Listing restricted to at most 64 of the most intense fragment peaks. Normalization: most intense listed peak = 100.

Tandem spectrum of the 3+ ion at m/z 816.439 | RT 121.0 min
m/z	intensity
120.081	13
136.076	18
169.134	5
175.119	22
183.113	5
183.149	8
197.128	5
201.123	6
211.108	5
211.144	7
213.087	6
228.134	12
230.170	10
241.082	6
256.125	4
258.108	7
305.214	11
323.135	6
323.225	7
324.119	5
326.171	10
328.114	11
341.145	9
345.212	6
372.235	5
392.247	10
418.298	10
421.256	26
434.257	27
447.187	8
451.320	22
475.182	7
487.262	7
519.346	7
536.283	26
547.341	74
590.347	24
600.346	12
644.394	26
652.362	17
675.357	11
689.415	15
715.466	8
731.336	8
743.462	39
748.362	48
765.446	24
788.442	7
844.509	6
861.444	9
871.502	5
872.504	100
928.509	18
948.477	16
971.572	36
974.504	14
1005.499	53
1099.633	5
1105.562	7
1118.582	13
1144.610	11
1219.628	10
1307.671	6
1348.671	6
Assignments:
* 120.081 = imm. F
* 169.134 = internal-PV-28
* 175.119 = y1
* 183.113 = internal-SI-18
* 183.149 = internal-LP-28
* 197.128 = internal-PV
* 201.123 = internal-SI
* 211.144 = internal-LP
* 213.087 = internal-PD
* 228.134 = internal-VQ
* 258.108 = internal-QE
* 305.214 = cleaved tag
* 326.171 = internal-PVE
* 328.114 = internal-PDD
* 421.256 = y3
* 434.257 = b1
* 475.182 = internal-PDDF
* 519.346 = a2
* 536.283 = y4
* 547.341 = b2
* 644.394 = b3
* 715.466 = a4
* 731.336 = y6-17
* 743.462 = b4
* 748.362 = y6
* 844.509 = a5
* 861.444 = y7
* 872.504 = b5
* 948.477 = y8
* 971.572 = b6
* 1005.499 = y9
* 1099.633 = b7
* 1118.582 = y10
* 1219.628 = y11
* 1348.671 = y12
Proposed peptides:
* [TMTpro]-ELPVEVQETLGSIPDDFVR, 0.99
Molecular formula: C103[13C]7H176N24[15N]2O36
Measured neutral mass: 2446.295 Da
Stretches of unproven order: P14-D15, F17-V18
Probable co-eluting peptide: [TMTpro]-GIDVQQVSLVINYDLPTNR, 3+, precursor 816.78. Ions: y4 487.262, b3 590.347, y5 600.346, b4 689.415, y9 1105.562

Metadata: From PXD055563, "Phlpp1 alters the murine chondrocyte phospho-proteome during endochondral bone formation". The origin of the sample is Mus musculus. Conditions of this sample: material: chondrocytes; extract: total protein (unenriched); fraction: 08. Digest: trypsin. Recorded on Orbitrap Fusion Lumos.